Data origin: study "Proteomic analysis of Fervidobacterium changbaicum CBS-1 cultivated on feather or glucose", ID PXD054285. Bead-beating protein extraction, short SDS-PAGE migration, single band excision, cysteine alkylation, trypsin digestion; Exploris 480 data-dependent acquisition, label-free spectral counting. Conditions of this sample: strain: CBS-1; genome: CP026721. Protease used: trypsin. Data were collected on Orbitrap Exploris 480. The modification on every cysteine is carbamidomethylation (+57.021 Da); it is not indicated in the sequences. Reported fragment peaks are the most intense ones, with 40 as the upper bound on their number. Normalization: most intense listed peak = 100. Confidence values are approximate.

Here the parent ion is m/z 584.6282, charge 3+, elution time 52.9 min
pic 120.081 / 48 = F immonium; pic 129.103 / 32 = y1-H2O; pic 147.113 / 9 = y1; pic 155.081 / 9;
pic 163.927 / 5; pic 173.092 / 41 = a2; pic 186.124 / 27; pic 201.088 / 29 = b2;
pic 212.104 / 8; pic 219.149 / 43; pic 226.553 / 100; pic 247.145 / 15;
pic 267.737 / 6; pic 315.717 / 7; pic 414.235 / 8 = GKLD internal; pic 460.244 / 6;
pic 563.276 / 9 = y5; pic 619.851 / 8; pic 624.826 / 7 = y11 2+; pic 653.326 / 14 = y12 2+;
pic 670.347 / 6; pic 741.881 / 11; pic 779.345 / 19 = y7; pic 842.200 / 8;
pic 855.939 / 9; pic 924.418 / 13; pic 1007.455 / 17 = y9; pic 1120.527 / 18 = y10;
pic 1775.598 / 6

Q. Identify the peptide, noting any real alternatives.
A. AEFVGKLDLSEEEGTK
Assignment confidence: very high

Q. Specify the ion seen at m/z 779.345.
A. m/z 779.345 is labelled y7, which refers to the last 7 residues (SEEEGTK), charge 1+.

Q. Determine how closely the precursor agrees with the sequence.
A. Calculated m/z: 584.6281; error: +0.1 ppm.

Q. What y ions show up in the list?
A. y1, y5, y7, y9, y10, y11 and y12.

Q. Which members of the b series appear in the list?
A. b2.